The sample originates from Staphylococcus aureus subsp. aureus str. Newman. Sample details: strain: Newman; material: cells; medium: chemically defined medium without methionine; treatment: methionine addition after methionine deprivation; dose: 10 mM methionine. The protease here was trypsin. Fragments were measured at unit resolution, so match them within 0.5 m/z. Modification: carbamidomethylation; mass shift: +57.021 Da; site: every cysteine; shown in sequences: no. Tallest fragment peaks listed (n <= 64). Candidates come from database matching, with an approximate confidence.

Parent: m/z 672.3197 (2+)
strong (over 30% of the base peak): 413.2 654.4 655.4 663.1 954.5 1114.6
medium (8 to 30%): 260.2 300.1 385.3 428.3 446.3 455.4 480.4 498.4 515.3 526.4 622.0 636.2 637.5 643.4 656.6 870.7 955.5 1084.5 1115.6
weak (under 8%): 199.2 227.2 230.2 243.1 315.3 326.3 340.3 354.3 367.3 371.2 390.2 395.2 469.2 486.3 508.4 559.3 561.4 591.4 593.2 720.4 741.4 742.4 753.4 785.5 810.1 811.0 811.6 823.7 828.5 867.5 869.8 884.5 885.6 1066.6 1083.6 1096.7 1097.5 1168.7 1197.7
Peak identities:
ion	m/z
y2+	260.2
y5+	591.4
y6+	720.4
y7+	867.5
y8+	954.5
y9+	1114.6
y10++	622.0
b2+	230.2
b3+	390.2
b6+	753.4
b7+	884.5
b8+	955.5
b9+	1084.5
b10+	1197.7
y9-NH3+	1097.5
b9-H2O+	1066.6
precursor-H2O++	663.1
b7+ iso1	885.6
y9+ iso1	1115.6
Proposed peptide: TKCSFEMAELK (prob. 99%)
Chemical formula: C57H94N14O19S2
Precursor error: -0.9 ppm
Cleavages seen: 10 of 10
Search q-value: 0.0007
Measured neutral mass: 1342.625 Da
Order taken from the database: none